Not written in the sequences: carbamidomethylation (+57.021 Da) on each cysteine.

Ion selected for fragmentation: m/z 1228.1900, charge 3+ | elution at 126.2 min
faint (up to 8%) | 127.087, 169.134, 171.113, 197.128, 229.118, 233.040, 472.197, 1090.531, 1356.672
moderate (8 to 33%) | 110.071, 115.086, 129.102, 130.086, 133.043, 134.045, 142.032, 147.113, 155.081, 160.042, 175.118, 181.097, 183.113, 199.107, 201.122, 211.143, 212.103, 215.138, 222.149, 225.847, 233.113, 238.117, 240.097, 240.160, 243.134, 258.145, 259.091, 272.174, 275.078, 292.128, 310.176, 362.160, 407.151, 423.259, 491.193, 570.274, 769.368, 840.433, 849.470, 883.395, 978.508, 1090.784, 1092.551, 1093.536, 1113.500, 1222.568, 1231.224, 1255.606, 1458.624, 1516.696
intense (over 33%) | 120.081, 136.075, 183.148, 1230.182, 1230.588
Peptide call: YQDIDSM[Oxidation]VEDFVMMFNNACTYNEPESLIYK
Confidence: 0.65
Next best: YQDIDSMVEDFVM[Oxidation]MFNNACTYNEPESLIYK - 0.10; YQDIDSMVEDFVMM[Oxidation]FNNACTYNEPESLIYK - 0.10
Too few site-determining ions to place the modification firmly.
Protein: Protein polybromo-1 (PBRM1, Q86U86) | Organism: Homo sapiens
Fragment ions (best match):
120.081 immonium F
129.102 y1-H2O
130.086 y1-NH3
133.043 immonium C(cam)
136.075 immonium Y
147.113 y1
292.128 b2
310.176 y2
407.151 b3
423.259 y3
849.470 y7
978.508 y8
1092.551 y9
1255.606 y10
1356.672 y11
1458.624 b12
1516.696 y12

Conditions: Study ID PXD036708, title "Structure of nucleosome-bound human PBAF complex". Material from Homo sapiens was analysed. Recorded for this sample: strain: Expi293F; material: purified recombinant PBAF complex bound to acetylated nucleosome; treatment: DSS cross-linking with ADP-BeF3. The enzyme used for digestion was trypsin. Mass spectrometer: Q Exactive. Fragmentation method: HCD.